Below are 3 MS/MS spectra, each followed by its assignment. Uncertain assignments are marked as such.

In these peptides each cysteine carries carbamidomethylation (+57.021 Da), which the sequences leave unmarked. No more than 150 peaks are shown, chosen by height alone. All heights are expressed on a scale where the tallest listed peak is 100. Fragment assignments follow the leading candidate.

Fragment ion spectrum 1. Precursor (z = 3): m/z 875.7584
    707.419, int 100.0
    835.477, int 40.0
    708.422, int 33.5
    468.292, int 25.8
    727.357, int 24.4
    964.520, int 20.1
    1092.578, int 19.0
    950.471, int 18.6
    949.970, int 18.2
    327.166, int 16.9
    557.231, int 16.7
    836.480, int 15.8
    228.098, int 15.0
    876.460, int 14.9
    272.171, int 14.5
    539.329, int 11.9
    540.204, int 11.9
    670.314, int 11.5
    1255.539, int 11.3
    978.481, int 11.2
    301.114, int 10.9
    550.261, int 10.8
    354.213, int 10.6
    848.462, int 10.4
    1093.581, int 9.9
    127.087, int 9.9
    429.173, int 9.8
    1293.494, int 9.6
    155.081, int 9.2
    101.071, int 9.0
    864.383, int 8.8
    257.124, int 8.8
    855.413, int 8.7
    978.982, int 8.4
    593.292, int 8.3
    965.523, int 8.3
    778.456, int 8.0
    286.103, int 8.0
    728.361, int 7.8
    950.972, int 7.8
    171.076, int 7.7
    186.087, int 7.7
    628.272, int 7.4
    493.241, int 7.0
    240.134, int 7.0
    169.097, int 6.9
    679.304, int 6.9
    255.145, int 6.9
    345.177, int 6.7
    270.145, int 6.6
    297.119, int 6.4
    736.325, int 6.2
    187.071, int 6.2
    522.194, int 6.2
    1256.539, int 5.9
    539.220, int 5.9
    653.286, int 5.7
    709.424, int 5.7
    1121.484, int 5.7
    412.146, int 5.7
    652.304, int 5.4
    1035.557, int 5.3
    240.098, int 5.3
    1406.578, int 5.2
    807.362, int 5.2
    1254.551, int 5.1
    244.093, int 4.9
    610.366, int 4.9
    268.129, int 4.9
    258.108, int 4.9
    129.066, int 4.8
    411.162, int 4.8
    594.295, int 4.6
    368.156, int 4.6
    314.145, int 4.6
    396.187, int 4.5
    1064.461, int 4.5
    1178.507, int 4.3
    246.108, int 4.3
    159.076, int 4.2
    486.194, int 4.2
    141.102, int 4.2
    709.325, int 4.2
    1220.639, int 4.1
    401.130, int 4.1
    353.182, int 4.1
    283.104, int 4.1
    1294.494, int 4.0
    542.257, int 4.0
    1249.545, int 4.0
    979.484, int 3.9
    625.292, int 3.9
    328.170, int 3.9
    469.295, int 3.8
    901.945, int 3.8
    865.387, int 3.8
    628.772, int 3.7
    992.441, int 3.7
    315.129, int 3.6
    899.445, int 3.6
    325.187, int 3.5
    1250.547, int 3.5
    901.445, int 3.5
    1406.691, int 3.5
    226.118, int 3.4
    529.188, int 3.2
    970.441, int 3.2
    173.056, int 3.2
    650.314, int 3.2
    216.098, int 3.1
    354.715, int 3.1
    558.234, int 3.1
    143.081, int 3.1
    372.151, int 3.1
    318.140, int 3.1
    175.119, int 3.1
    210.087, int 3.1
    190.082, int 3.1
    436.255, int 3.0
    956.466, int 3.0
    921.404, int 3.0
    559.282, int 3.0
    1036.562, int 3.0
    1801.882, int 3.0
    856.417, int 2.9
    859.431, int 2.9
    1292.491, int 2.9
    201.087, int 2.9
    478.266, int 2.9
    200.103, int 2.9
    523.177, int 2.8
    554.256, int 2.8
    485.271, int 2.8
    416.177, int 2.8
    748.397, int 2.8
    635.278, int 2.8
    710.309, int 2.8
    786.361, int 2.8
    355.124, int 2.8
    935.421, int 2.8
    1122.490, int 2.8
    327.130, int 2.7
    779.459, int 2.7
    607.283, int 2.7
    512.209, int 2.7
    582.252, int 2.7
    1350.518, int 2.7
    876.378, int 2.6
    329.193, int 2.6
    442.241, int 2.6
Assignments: 175.119: y1 +R, 272.171: y2 +P, 468.292: y4 +PV, 539.329: y5 +A, 610.366: y6 +A, 707.419: y7 +P, 354.213: y7++, 778.456: y8 +A, 835.477: y9 +G, 964.520: y10 +E, 1035.557: y11 +A, 1092.578: y12 +G, 1220.639: y13 +Q, 1406.691: y15 +GE, 1801.882: y19, 901.445: y19++, 949.970: y20++ +P, 978.481: y21++ +G, 173.056: b2 +DG, 301.114: b3 +Q, 429.173: b4 +Q, 486.194: b5 +G, 557.231: b6 +A, 670.314: b7 +I, 255.145: y2-NH3, 283.104: b3-H2O, 411.162: b4-H2O, 412.146: b4-NH3, 539.220: b6-H2O, 540.204: b6-NH3, 652.304: b7-H2O, 653.286: b7-NH3, 709.325: b8-H2O, 710.309: b8-NH3, 807.362: b9-NH3, 127.087: int(GP-CO), 129.066: int(GA), 141.102: int(AP-CO), 143.081: int(AA), 155.081: int(GP), 159.076: int(GE-CO), 169.097: int(AP), 171.076: int(P[Oxidation]G), 186.087: int(GQ), 187.071: int(GE), 201.087: int(AE), 226.118: int(PQ), 240.098: int(EQ-H2O), 240.134: int(APA), 257.124: int(QQ), 258.108: int(EQ), 268.129: int(GPP[Oxidation]), 297.119: int(QGE-H2O), 314.145: int(GQQ), 315.129: int(QGE), 372.151: int(GEQG), 396.187: int(P[Oxidation]GPQ), 436.255: int(PAAPV), 493.241: int(PP[Oxidation]GPQ), 550.261: int(PP[Oxidation]GPQG), 582.252: int(P[Oxidation]GPQGE), 101.071: imm(Q), 354.715: y7++ M+1, 469.295: y4 M+1, 558.234: b6 M+1, 708.422: y7 M+1, 709.424: y7 M+2, 779.459: y8 M+1, 836.480: y9 M+1, 901.945: y19++ M+1, 950.471: y20++ M+1, 950.972: y20++ M+2, 965.523: y10 M+1, 978.982: y21++ M+1, 979.484: y21++ M+2, 1036.562: y11 M+1, 1093.581: y12 M+1
What it could be:
1) DGQQGAIGPP[Oxidation]GPQGEQGAEGAPAAPVPR (prob. 0.70)
2) another sequence or form (prob. 0.30)

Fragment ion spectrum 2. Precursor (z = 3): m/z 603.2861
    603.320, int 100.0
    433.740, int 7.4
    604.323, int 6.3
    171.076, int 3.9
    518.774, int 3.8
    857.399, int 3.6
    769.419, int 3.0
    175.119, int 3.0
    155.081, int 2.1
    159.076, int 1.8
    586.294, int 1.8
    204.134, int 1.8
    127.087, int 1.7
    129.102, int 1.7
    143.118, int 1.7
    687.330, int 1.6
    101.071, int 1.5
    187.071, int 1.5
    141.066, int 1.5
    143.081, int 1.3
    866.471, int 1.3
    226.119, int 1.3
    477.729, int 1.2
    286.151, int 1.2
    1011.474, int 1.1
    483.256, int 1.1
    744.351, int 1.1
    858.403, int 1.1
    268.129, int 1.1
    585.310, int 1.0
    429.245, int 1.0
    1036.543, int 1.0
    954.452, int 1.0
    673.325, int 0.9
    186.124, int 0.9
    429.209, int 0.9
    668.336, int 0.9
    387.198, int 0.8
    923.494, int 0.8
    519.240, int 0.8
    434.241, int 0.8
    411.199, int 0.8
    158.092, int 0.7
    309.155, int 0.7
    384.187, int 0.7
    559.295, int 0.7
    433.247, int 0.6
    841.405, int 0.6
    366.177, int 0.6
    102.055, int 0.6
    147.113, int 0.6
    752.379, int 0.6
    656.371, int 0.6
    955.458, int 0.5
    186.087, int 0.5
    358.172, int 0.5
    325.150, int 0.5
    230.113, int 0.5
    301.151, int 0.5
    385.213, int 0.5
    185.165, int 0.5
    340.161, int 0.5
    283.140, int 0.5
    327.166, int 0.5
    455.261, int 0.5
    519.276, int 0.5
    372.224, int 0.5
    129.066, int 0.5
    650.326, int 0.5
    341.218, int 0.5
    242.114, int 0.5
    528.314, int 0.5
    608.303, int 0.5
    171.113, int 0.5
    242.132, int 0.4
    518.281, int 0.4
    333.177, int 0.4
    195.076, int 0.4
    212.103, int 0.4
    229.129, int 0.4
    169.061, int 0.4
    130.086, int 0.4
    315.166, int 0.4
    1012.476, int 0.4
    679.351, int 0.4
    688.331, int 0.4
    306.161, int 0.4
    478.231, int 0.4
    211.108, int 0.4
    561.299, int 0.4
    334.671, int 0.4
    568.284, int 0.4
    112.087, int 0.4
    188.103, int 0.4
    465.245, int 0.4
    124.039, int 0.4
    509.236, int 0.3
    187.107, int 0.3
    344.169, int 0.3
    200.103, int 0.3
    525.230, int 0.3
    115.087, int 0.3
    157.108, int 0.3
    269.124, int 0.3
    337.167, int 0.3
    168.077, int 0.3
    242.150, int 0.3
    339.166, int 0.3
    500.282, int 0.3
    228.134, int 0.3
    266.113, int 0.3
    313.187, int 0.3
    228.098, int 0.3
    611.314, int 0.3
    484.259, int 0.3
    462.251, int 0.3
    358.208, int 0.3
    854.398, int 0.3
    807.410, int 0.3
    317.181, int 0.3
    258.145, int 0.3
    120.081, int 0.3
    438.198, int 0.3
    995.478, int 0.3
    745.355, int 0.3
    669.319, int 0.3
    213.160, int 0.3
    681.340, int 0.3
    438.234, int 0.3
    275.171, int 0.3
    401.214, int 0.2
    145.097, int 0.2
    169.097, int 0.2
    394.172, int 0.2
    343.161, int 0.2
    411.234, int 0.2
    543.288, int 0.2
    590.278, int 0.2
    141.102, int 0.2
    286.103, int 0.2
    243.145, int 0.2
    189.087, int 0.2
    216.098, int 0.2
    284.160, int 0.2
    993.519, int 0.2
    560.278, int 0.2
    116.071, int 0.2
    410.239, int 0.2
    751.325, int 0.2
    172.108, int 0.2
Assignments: 147.113: y1 +K, 204.134: y2 +G, 333.177: y3 +E, 519.240: y5 +GE, 590.278: y6 +A, 687.330: y7 +P, 344.169: y7++, 744.351: y8 +G, 857.399: y9 +P[Oxidation], 954.452: y10 +P, 477.729: y10++, 1011.474: y11 +G, 187.071: b2 +GE, 669.319: b8, 854.398: b10 +QG, 129.102: y1-H2O, 130.086: y1-NH3, 186.124: y2-H2O, 187.107: y2-NH3, 315.166: y3-H2O, 169.061: b2-H2O, 266.113: b3-H2O, 394.172: b5-H2O, 159.076: a2, 212.103: int(GAT-H2O), 226.119: int(PGA), 230.113: int(GAT), 258.145: int(TGV), 268.129: int(GPP[Oxidation]), 283.140: int(QGP), 325.150: int(GPP[Oxidation]G), 327.166: int(PGAT), 339.166: int(P[Oxidation]GPA), 384.187: int(PGATG), 483.256: int(PGATGV), 525.230: int(P[Oxidation]GPAGE), 101.071: imm(Q), 102.055: imm(E), 478.231: y10++ M+1, 484.259: int(PGATGV) M+1, 688.331: y7 M+1, 745.355: y8 M+1, 858.403: y9 M+1, 955.458: y10 M+1, 1012.476: y11 M+1
What it could be:
1) GEPGATGVQGPP[Oxidation]GPAGEEGK (prob. 0.75)
2) another sequence or form (prob. 0.25)

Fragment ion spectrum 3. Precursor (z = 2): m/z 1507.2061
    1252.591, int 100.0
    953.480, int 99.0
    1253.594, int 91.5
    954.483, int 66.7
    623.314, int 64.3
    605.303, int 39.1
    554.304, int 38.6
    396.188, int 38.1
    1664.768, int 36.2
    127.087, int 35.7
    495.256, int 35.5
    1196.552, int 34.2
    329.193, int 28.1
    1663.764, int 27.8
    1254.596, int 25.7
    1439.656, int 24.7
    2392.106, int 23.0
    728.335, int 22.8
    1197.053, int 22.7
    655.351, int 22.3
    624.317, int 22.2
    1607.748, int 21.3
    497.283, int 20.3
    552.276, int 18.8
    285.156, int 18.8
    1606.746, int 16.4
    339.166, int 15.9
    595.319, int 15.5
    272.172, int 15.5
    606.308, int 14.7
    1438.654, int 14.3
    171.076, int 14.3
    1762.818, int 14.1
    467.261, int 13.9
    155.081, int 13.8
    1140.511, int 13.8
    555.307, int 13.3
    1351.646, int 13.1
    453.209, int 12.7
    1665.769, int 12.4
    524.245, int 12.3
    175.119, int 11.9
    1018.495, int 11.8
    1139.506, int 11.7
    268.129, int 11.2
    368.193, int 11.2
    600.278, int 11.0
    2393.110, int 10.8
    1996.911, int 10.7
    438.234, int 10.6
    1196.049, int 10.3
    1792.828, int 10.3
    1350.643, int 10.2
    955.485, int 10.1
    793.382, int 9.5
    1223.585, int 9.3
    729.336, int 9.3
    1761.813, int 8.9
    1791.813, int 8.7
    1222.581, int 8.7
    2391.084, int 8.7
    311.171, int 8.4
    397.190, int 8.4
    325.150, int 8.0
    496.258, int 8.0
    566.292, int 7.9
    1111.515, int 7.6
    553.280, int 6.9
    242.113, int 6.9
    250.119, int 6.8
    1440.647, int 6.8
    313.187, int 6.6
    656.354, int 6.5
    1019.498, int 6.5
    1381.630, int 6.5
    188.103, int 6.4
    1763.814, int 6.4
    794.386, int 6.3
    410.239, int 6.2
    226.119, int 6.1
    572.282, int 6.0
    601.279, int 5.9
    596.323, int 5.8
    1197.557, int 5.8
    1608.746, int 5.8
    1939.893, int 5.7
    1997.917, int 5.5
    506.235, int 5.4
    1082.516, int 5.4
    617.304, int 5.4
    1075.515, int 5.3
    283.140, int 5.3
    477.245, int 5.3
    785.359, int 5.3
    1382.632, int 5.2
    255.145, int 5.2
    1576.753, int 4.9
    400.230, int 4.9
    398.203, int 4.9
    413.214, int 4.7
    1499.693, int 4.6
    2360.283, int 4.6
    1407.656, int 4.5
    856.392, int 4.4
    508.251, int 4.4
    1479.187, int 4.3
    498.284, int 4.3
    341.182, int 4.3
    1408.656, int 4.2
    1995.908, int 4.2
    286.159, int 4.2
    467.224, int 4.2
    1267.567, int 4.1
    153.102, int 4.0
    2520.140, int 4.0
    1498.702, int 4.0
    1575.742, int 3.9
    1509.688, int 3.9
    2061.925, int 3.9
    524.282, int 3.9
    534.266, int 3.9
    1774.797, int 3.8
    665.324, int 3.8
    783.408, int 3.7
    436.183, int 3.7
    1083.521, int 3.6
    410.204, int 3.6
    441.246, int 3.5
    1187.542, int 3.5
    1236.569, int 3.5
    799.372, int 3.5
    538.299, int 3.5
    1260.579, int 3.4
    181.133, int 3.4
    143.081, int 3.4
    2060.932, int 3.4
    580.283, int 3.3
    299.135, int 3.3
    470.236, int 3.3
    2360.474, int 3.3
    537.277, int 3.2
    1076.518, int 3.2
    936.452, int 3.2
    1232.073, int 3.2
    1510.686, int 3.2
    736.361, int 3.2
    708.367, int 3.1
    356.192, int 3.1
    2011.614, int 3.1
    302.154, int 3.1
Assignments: 175.119: y1 +R, 272.172: y2 +P, 329.193: y3 +G, 400.230: y4 +A, 497.283: y5 +P, 554.304: y6 +G, 655.351: y7 +T, 783.408: y8 +Q, 953.480: y10 +P[Oxidation]G, 1082.516: y11 +E, 1252.591: y13 +P[Oxidation]G, 1381.630: y14 +E, 1438.654: y15 +G, 1509.688: y16 +A, 1606.746: y17 +P, 1663.764: y18 +G, 1791.813: y19 +Q, 1995.908: y21 +GF, 2391.084: y25, 1196.049: y25++, 155.081: b2 +GP, 268.129: b3 +P[Oxidation], 325.150: b4 +G, 396.188: b5 +A, 495.256: b6 +V, 552.276: b7 +G, 623.314: b8 +A, 736.361: b9 +P[Oxidation], 793.382: b10 +G, 1018.495: b12 +PQ, 1075.515: b13 +G, 1222.581: b14 +F, 1350.643: b15 +Q, 1407.656: b16 +G, 1575.742: b18 +PA, 1761.813: b20 +GE, 2060.932: b23 +P[Oxidation]GE, 255.145: y2-NH3, 537.277: y6-NH3, 936.452: y10-NH3, 1774.797: y19-NH3, 1187.542: y25-NH3++, 250.119: b3-H2O, 477.245: b6-H2O, 534.266: b7-H2O, 605.303: b8-H2O, 127.087: a2, 368.193: a5, 467.261: a6, 524.282: a7, 595.319: a8, 708.367: a9, 1498.702: p-NH3++, 143.081: int(P[Oxidation]G-CO), 171.076: int(P[Oxidation]G), 226.119: int(PQ), 242.113: int(P[Oxidation]GA), 283.140: int(GPQ), 285.156: int(GAVG), 299.135: int(P[Oxidation]GQ), 339.166: int(PP[Oxidation]GA), 341.182: int(P[Oxidation]GAV), 398.203: int(P[Oxidation]GAVG), 438.234: int(PP[Oxidation]GAV), 453.209: int(P[Oxidation]GPQG), 600.278: int(P[Oxidation]GPQGF), 286.159: int(GAVG) M+1, 397.190: b5 M+1, 496.258: b6 M+1, 498.284: y5 M+1, 553.280: b7 M+1, 555.307: y6 M+1, 596.323: a8 M+1, 601.279: int(P[Oxidation]GPQGF) M+1, 606.308: b8-H2O M+1, 624.317: b8 M+1, 656.354: y7 M+1, 794.386: b10 M+1, 954.483: y10 M+1, 955.485: y10 M+2, 1019.498: b12 M+1, 1076.518: b13 M+1, 1083.521: y11 M+1, 1223.585: b14 M+1, 1253.594: y13 M+1, 1254.596: y13 M+2, 1351.646: b15 M+1, 1382.632: y14 M+1, 1408.656: b16 M+1, 1439.656: y15 M+1, 1440.647: y15 M+2, 1510.686: y16 M+1, 1576.753: b18 M+1, 1607.748: y17 M+1, 1608.746: y17 M+2, 1664.768: y18 M+1, 1665.769: y18 M+2, 1762.818: b20 M+1, 1763.814: b20 M+2, 1792.828: y19 M+1, 2061.925: b23 M+1, 2392.106: y25 M+1, 2393.110: y25 M+2
What it could be:
1) GPP[Oxidation]GAVGAP[Oxidation]GPQGFQGPAGEP[Oxidation]GEP[Oxidation]GQTGPAGPR (prob. 0.70)
2) another sequence or form (prob. 0.30)

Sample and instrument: Species listed for the study: Homo sapiens and Mus musculus. Experimental condition: strain: HEp3; material: tumor xenograft; health: head and neck squamous cell carcinoma; tumor state: proliferative; extract: decellularized ECM-enriched insoluble fraction. The peptides come from proteins digested with trypsin. MS used: LTQ Orbitrap Velos.